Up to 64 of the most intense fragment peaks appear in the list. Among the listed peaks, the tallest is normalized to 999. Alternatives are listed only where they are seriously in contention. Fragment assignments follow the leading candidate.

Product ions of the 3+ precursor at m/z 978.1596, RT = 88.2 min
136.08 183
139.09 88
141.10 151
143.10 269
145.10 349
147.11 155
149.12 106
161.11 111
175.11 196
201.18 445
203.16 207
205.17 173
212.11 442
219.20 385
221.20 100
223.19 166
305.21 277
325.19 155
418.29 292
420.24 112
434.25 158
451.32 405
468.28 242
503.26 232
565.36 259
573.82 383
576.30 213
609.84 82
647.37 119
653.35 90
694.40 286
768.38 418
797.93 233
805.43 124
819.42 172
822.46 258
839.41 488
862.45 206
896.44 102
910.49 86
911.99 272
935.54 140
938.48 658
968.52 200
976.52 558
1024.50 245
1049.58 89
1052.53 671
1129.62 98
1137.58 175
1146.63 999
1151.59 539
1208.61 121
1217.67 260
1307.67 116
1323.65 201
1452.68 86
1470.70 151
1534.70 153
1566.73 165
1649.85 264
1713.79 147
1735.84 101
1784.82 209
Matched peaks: {"1146.63": "y7", "839.41": "b5", "768.38": "b4", "451.32": "y1", "573.82": "y7^2", "694.40": "y3", "305.21": "tag ion", "1217.67": "y8", "565.36": "y2", "822.46": "y4", "468.28": "b1", "136.08": "imm Y", "935.54": "y5", "805.43": "y4-NH3", "1129.62": "y7-NH3", "653.35": "b3", "1049.58": "y6"}
Best hit: (itraq8)-YGQDATNVGDEGGFAPNIQENK(itraq8)
Est. probability: 99%
Alternative assignments: none found
Calculated monoisotopic mass: 2931.4460 Da
Mass error: +3.7 ppm
Bond coverage: 12 of 21
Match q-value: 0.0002
Observed mass: 2931.457 Da
Residues the ladder does not order: G2-Q3, T6-F14

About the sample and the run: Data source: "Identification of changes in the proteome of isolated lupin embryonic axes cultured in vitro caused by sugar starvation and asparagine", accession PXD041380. Species listed for the study: Lupinus albus and Lupinus mutabilis. Sample details: material: embryonic axes; time: 96 h in vitro culture; medium: Heller medium. The proteins had been digested by trypsin. Spectra were acquired on Q Exactive.